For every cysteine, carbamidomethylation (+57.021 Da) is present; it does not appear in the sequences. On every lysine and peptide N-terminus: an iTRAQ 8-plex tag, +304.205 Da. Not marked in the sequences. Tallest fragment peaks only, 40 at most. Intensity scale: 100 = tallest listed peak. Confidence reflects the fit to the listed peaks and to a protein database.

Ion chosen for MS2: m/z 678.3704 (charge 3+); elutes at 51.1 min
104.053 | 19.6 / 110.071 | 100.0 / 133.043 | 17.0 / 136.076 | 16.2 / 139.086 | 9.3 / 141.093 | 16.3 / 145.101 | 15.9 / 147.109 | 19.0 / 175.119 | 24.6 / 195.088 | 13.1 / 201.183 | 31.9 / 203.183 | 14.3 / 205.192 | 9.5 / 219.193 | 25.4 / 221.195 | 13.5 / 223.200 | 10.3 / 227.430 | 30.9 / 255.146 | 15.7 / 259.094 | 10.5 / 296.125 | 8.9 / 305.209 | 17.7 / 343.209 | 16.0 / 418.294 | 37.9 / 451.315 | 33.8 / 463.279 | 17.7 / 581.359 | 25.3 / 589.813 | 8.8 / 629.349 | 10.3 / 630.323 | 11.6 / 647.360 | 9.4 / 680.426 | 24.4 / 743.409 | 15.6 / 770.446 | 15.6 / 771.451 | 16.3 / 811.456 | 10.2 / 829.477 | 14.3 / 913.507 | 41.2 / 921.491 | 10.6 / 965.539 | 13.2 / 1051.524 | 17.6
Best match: IYVMATHGILSAEAPR
ID confidence: 99%
Mods: only the fixed ones; Calculated monoisotopic mass: 2032.1082 Da; Error: -9.3 ppm; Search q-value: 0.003; Residues the ladder does not order: A5-H7, G8-I9, S11-E13, A14-P15
Peak labels: 110.07 = imm(H), 913.51 = y9, 418.29 = b1, 581.36 = b2, 175.12 = y1, 680.43 = b3, 104.05 = imm(M), 136.08 = imm(Y), 343.21 = y3, 255.15 = y2-NH3, 743.41 = y7, 965.54 = b6-H2O, 195.09 = internal-HG, 630.32 = y6, 811.46 = b4

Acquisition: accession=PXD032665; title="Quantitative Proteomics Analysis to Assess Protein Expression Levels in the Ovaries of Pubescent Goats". The sample comes from Capra hircus. Experimental condition: strain: Anhui white goat; material: ovary; itraq mix: prepubertal and pubertal ovaries. Proteins were cut into peptides with trypsin. Source instrument: Q Exactive HF.